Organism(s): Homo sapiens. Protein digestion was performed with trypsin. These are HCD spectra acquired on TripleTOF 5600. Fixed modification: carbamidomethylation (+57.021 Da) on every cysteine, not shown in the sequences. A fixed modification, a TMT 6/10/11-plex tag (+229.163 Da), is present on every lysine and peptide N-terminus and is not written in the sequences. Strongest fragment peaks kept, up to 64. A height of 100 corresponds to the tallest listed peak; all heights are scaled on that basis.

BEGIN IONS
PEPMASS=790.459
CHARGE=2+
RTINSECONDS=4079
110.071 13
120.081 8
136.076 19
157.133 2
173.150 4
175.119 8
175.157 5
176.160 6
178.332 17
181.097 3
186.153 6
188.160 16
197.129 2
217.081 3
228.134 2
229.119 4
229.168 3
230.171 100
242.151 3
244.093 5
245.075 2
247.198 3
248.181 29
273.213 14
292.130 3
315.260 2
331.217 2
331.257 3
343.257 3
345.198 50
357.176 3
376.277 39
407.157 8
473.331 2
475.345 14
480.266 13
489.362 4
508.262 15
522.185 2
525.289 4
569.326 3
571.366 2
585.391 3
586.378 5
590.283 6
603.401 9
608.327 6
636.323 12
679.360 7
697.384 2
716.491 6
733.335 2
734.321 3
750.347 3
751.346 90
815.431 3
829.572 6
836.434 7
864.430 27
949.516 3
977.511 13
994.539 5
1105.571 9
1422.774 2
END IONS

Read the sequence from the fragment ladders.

Neutral precursor mass: 1578.903 Da, from m/z 790.459 at charge 2+.

With water plus a proton (19.018) as the starting point, the y ladder from the C-terminus reads:
y1 376.277: +357.259 = K(+229.16)
y2 475.345: +99.068 = V
y3 603.401: +128.056 = Q
y4 716.491: +113.090 = L/I
y5 829.572: +113.081 = L/I
End of the y ladder to MH+: 750.34 = a stretch that the mass alone does not identify

b ladder (N-terminus first), start = proton (1.007):
b1 345.198: +344.191 = D with the terminal +229.16
b2 508.262: +163.064 = Y
b3 636.323: +128.061 = Q
b4 751.346: +115.023 = D
b5 864.430: +113.084 = L/I
b6 977.511: +113.081 = L/I
b7 1105.571: +128.060 = Q
Delta (MH+ - H2O - last b): 456.33 = a mass that would fit K(+229.16) + V

The spectrum is assigned to DYQDLLQVK, calculated mass 1578.902 Da. Caveat: nothing in these steps tells L from I.

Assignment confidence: confident
Peak annotations: Y immonium (136.076), int. QV (228.134), int. DL (229.119), whole tag (230.171), int. LQ (242.151), int. QD (244.093), int. YQ (292.130), b1 (345.198), int. QDL (357.176), y1 (376.277), int. YQD (407.157), y2 (475.345), a2 (480.266), b2 (508.262), y3-H2O (585.391), y3-NH3 (586.378), y3 (603.401), a3 (608.327), b3 (636.323), y4 (716.491), b4-H2O (733.335), b4-NH3 (734.321), b4 (751.346), y5 (829.572), a5 (836.434), b5 (864.430), a6 (949.516), b6 (977.511), b7 (1105.571)